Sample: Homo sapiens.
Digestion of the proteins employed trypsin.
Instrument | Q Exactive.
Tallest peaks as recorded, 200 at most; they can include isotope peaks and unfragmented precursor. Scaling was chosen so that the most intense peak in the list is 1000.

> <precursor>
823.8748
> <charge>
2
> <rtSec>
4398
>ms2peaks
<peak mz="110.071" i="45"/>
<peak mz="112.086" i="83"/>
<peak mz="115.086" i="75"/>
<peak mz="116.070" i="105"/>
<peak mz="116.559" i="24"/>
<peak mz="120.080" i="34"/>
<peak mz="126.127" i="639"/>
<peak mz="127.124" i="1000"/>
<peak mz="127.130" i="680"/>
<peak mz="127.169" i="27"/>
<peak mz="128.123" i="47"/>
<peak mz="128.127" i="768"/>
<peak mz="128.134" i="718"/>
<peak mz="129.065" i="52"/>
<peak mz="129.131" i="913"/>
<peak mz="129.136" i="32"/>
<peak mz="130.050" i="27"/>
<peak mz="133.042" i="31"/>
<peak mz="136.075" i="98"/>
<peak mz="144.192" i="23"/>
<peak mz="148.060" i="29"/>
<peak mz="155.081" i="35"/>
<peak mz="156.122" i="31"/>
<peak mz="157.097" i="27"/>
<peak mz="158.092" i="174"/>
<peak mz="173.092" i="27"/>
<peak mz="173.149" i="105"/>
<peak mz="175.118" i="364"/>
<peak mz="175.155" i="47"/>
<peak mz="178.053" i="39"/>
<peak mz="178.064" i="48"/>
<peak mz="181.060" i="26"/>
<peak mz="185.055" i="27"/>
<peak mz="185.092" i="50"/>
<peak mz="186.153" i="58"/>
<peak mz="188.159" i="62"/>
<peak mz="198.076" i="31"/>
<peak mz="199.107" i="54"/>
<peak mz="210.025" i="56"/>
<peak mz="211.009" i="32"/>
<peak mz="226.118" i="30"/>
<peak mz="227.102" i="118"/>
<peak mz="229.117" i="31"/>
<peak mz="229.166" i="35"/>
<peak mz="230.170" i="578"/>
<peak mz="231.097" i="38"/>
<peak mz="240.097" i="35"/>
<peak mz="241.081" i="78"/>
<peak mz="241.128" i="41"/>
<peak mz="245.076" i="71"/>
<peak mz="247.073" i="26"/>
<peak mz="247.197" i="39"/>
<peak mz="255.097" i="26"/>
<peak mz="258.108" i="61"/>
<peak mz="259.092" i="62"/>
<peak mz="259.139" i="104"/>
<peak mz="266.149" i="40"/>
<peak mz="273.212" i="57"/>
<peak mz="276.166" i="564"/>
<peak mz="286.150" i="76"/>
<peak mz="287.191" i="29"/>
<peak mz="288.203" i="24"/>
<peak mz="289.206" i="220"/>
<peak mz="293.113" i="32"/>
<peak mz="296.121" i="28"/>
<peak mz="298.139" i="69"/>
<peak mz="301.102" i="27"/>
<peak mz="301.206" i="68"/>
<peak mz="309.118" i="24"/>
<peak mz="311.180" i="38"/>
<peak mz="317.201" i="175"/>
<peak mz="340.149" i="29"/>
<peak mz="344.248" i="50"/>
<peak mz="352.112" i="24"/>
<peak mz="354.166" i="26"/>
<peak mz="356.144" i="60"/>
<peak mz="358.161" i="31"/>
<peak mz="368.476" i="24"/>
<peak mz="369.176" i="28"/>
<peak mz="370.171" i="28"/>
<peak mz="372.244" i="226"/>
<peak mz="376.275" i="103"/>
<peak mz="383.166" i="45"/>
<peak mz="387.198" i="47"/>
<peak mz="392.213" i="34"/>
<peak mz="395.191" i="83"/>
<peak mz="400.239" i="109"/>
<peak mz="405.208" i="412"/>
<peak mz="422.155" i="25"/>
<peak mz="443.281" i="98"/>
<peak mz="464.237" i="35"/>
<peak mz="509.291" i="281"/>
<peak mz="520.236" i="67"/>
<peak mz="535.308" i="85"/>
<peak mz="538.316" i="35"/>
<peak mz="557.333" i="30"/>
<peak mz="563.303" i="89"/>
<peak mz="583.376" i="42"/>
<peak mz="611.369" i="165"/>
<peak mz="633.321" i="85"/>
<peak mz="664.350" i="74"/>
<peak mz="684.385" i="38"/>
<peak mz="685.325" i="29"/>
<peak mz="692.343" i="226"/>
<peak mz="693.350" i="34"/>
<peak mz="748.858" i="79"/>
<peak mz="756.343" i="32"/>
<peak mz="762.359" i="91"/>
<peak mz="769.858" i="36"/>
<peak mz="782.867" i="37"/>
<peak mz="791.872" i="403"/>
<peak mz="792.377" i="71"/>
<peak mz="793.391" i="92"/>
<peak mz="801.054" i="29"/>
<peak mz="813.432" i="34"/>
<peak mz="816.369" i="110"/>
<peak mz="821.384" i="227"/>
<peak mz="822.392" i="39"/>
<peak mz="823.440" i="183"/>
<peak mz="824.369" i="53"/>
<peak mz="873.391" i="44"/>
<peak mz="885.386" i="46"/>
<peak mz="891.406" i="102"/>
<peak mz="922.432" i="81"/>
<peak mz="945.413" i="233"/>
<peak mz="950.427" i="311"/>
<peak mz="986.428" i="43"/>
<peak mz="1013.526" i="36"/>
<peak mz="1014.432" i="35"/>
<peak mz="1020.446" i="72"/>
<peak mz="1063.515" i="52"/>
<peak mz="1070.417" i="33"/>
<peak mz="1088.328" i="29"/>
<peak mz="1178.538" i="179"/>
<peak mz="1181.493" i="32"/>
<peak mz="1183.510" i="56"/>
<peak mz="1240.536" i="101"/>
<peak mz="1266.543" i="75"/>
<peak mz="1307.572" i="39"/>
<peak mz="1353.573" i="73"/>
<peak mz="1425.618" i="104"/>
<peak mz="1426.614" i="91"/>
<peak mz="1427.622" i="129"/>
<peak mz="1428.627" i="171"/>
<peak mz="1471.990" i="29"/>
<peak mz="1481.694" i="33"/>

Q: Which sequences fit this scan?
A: (tmt)-SM(ox)YEEEIN(deam)ETR
Est. probability: 0.99

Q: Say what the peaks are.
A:
m/z 112.086: Imm-R-NH3
m/z 126.127: reporter ion
m/z 127.124: reporter ion
m/z 127.130: reporter ion
m/z 128.123: reporter ion
m/z 128.127: reporter ion
m/z 128.134: reporter ion
m/z 129.131: reporter ion
m/z 129.136: reporter ion
m/z 136.075: Imm-Y
m/z 158.092: y1-NH3
m/z 175.118: y1
m/z 230.170: tag ion
m/z 259.139: y2-NH3
m/z 276.166: y2
m/z 289.206: a1
m/z 317.201: b1
m/z 340.149: int(EIN(deam)-H2O)
m/z 358.161: int(EIN(deam))
m/z 387.198: y3-H2O
m/z 400.239: b2-CH4SO
m/z 405.208: y3
m/z 422.155: int(YEE)
m/z 464.237: b2
m/z 520.236: y4
m/z 563.303: b3-CH4SO
m/z 633.321: y5
m/z 692.343: b4-CH4SO
m/z 693.350: b4-CH4SO isotope
m/z 756.343: b4
m/z 762.359: y6
m/z 791.872: parent-CH4SO^2
m/z 792.377: parent-CH4SO^2 isotope
m/z 821.384: b5-CH4SO
m/z 822.392: b5-CH4SO isotope
m/z 873.391: y7-H2O
m/z 885.386: b5
m/z 891.406: y7
m/z 950.427: b6-CH4SO
m/z 986.428: a6
m/z 1014.432: b6
m/z 1020.446: y8
m/z 1063.515: b7-CH4SO
m/z 1178.538: b8-CH4SO
m/z 1183.510: y9
m/z 1266.543: y10-CH4SO
m/z 1353.573: b9-H2O